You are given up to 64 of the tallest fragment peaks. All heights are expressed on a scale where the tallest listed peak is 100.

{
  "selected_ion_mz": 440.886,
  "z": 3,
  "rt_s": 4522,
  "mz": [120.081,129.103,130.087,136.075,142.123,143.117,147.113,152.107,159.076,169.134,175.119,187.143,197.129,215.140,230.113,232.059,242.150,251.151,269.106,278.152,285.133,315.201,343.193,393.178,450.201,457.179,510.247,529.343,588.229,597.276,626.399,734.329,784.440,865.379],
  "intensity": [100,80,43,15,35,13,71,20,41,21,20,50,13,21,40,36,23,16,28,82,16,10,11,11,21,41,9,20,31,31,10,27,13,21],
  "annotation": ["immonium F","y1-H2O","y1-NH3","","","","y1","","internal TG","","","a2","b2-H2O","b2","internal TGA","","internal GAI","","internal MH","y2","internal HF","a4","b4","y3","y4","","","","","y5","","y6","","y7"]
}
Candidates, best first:
#1 LTGAIMHFGN(deam)MK [confident]
Formula: C58H93N15O16S2 | Source protein: Myosin-7 (Myh7, P02564) | Residues: 352-363 | Species: Rattus norvegicus | Precursor neutral mass: 1319.636 Da

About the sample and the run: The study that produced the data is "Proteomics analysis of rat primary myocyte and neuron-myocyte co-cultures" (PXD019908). Sample source (organism): Rattus norvegicus. Sample conditions: material: neonatal cardiomyocyte and sympathetic neuron co-culture cells; treatment: co-culture with sympathetic stellate neurons. Proteolytic enzyme: trypsin. The instrument was Q Exactive.